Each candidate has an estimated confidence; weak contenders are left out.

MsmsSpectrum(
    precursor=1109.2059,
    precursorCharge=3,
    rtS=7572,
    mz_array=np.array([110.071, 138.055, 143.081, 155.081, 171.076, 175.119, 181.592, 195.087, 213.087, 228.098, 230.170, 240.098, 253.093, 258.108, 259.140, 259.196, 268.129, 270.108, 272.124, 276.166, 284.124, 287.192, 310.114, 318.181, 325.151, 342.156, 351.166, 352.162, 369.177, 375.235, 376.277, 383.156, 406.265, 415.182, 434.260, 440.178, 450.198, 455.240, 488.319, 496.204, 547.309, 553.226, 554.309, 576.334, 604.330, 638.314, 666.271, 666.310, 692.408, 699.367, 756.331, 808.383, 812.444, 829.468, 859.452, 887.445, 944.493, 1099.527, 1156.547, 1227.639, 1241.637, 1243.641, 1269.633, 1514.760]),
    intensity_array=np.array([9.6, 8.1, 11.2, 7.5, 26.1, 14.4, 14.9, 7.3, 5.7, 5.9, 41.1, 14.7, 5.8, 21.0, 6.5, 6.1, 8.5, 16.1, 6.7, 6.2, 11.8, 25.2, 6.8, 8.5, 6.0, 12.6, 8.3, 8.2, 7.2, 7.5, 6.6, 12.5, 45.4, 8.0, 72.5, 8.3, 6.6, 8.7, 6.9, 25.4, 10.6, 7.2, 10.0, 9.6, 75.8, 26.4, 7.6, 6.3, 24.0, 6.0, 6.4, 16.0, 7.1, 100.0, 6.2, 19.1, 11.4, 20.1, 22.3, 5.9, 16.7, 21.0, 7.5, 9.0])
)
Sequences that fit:
1) (tmt)-GFP(ox)GP(ox)P(ox)GPDGLP(ox)GSMGPP(ox)GTP(ox)SVDHGFLVTR (confidence 55%)
2) (tmt)-GFP(ox)GP(ox)P(ox)GPDGLPGSM(ox)GPP(ox)GTP(ox)SVDHGFLVTR (confidence 10%)
3) none of these (confidence 35%)
The site of the modification is ambiguous.
Measured neutral mass: 3324.596 Da
Peak labels for the leading candidate:
immonium H	110.071
int P(ox)G-CO	143.081
int GP	155.081
int P(ox)G	171.076
y1	175.119
int HG	195.087
int PD	213.087
cleaved tag	230.170
int P(ox)GS-H2O	240.098
int DH	253.093
int P(ox)GS	258.108
y2-NH3	259.140
a1	259.196
int P(ox)GP	268.129
int GPD	270.108
int P(ox)GT	272.124
y2	276.166
int P(ox)GP(ox)	284.124
b1	287.192
int DHG	310.114
int GFL	318.181
int GPP(ox)G	325.151
int HGF	342.156
int VDH	352.162
int PP(ox)GT	369.177
y3	375.235
int P(ox)GPD	383.156
a2	406.265
int P(ox)SVD	415.182
b2	434.260
int P(ox)GPDG	440.178
int HGFL	455.240
y4	488.319
int P(ox)P(ox)GPD	496.204
b3	547.309
int P(ox)P(ox)GPDG	553.226
a4	576.334
b4	604.330
y6	692.408
b5-H2O	699.367
y7-NH3	812.444
y7	829.468
a7	859.452
b7	887.445
y8	944.493
b9	1099.527
b10	1156.547
a11	1241.637
y11	1243.641
b11	1269.633
y14	1514.760

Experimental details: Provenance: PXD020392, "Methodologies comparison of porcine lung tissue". The origin of the sample is Sus scrofa domesticus. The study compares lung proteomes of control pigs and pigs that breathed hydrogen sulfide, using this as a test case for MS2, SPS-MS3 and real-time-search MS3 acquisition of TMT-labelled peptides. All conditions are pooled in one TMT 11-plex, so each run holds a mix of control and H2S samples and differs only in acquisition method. The sample: material: lung tissue; tmt mix: control and hydrogen sulfide inhalation lung samples; fraction: fraction 4. Digest: trypsin. Fragment spectra were generated by HCD and measured on Orbitrap Fusion Lumos.